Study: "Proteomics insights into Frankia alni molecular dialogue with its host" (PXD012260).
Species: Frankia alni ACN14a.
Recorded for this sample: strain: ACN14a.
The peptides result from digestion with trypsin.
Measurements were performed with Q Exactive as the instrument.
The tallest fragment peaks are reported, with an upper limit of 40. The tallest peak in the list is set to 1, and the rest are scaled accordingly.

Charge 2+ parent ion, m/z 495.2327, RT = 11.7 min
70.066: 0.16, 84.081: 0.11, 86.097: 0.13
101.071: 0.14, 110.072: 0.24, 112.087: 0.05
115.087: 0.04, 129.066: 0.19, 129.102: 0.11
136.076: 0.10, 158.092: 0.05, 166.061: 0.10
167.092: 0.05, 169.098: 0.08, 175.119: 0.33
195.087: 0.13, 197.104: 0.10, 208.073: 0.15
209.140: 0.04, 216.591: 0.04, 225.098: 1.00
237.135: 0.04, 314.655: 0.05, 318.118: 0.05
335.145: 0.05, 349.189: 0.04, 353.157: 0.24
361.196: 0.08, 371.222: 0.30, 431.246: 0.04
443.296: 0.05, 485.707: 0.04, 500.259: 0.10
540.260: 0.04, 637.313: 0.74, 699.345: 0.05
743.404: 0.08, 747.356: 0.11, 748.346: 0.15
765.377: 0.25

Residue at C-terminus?
Arginine (R)

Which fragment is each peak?
70.066 -> immonium P; 101.071 -> immonium Q; 110.072 -> immonium H; 112.087 -> immonium R-NH3; 136.076 -> immonium Y; 158.092 -> y1-NH3; 169.098 -> int PA; 175.119 -> y1; 197.104 -> a2; 225.098 -> b2; 335.145 -> b3-H2O; 353.157 -> b3; 540.260 -> y4; 637.313 -> y5; 748.346 -> y6-NH3; 765.377 -> y6

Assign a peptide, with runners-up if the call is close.
SHQPAYMR
Probability correct: 99%